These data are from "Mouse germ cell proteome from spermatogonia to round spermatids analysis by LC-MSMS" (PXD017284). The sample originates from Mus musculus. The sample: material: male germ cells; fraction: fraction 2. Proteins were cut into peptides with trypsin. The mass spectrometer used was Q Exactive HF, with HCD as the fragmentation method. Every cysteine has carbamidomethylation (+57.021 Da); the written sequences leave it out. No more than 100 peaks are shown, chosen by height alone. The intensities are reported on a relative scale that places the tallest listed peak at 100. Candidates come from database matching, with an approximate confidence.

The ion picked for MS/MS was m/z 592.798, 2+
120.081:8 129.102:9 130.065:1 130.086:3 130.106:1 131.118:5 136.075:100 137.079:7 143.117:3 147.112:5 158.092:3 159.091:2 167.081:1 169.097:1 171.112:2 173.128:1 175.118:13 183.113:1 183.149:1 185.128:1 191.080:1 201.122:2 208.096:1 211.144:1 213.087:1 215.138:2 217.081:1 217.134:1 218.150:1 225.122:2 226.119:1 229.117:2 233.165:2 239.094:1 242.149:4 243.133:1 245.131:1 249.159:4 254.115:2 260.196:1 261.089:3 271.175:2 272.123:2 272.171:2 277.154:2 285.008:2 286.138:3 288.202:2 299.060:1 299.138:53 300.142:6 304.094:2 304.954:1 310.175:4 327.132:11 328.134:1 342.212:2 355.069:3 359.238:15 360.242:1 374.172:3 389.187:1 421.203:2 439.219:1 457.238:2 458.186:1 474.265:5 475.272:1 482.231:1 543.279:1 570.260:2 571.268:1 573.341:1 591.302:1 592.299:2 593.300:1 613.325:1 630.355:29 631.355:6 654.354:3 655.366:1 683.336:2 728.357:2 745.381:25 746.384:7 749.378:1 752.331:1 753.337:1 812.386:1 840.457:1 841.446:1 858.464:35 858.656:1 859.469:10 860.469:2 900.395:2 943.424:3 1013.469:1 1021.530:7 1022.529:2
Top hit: YYLN(+0.98)GVDALR
Assignment confidence: 99%
Next best: none
Mods: deamidation on N4 | Molecular formula: C54H81N13O17 | Calculated monoisotopic mass: 1183.5873 Da | Intensity explained: 77% | Bond coverage: 8 of 9 | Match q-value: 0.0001 | Source protein: N-alpha-acetyltransferase 30 (Naa30, Q8CES0) | Position in protein: 349-358 | Residues whose order the peaks leave open: G5-V6
Ions assigned: 136.075 immonium Y, 137.079 immonium Y M+1, 158.092 y1-NH3, 175.118 y1, 185.128 int(AL), 201.122 int(LN(+0.98)-CO), 229.117 int(LN(+0.98)), 249.159 int(YL-CO), 271.175 y2-NH3, 272.123 int(N(+0.98)GV), 277.154 int(YL), 286.138 int(LN(+0.98)G), 288.202 y2, 299.138 a2, 300.142 a2 M+1, 327.132 b2, 328.134 b2 M+1, 342.212 y3-NH3, 359.238 y3, 360.242 y3 M+1, 457.238 y4-NH3, 474.265 y4, 475.272 y4 M+1, 613.325 y6-NH3, 630.355 y6, 631.355 y6 M+1, 728.357 y7-NH3, 745.381 y7, 746.384 y7 M+1, 840.457 y8-H2O, 841.446 y8-NH3, 858.464 y8, 859.469 y8 M+1, 860.469 y8 M+2, 1021.530 y9, 1022.529 y9 M+1